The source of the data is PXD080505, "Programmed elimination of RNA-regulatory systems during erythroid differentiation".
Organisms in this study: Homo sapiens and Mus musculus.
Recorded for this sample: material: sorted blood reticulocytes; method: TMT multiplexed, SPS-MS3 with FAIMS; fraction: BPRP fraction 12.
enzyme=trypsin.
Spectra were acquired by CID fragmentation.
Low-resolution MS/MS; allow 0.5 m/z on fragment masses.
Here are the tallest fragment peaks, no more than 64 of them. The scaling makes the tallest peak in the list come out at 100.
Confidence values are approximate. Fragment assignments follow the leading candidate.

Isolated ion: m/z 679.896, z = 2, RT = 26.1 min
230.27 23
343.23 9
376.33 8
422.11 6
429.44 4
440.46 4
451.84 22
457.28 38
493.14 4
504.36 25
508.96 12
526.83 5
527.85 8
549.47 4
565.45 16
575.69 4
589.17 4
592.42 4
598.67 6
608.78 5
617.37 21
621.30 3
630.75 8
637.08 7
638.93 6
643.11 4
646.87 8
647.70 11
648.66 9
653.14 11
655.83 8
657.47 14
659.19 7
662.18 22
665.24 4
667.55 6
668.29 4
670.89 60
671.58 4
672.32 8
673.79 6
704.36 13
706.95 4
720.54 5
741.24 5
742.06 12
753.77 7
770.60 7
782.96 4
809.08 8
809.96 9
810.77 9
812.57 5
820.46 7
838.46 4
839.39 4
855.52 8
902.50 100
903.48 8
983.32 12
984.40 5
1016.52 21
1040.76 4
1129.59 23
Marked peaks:
- y1, 376.33
- y2, 504.36
- y3, 617.37
- y4, 704.36
- y6, 902.50
- y6++, 451.84
- y7, 1016.52
- y7++, 508.96
- y8, 1129.59
- y8++, 565.45
- b2, 230.27
- b3, 343.23
- b4, 457.28
- b8, 855.52
- b9, 983.32
- b8-NH3, 838.46
- precursor-H2O++, 670.89
- y6 13C, 903.48
- b9 13C, 984.40
Ranked matches:
1) TQLNPTSLQK[TMT6plex], confident
Chemical formula: C56[13C]4H104N15[15N]O19
Calculated mass: 1357.7768 Da
Cleavages seen: 7 of 9